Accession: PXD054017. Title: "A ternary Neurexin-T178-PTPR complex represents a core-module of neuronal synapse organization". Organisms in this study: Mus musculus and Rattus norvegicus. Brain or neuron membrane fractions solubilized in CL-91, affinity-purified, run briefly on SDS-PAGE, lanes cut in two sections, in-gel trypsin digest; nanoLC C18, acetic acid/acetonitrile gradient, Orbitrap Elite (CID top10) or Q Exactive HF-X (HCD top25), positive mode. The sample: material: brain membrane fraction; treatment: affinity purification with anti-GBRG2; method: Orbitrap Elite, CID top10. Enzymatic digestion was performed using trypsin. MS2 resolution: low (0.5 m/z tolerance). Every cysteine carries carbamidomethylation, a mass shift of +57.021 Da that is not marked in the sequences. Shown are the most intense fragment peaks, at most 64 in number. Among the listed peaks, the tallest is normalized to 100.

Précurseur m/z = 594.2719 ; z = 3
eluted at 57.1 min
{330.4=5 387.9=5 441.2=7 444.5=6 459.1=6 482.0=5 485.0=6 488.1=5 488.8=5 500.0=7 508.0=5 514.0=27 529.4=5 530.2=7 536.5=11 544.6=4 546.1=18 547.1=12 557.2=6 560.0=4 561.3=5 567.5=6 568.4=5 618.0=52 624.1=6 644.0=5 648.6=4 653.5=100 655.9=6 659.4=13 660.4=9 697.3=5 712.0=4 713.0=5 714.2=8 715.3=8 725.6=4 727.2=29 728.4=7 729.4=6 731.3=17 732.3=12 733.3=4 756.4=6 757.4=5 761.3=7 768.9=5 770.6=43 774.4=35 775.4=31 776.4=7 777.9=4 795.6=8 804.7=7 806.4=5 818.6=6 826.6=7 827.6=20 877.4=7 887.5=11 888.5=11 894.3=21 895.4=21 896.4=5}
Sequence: KDDEENYLDLFS[Formyl]HK, probability 80%; else KDDEENYLDLFSHK[Formyl], probability 5%
The doubt is over which residue is modified.
Observed mass: 1779.794 Da
Peak annotations under the best match:
b4	488.1
b10^2+	618.0
y5	659.4
b6	731.3
y6	774.4
y7	887.5
b7	894.3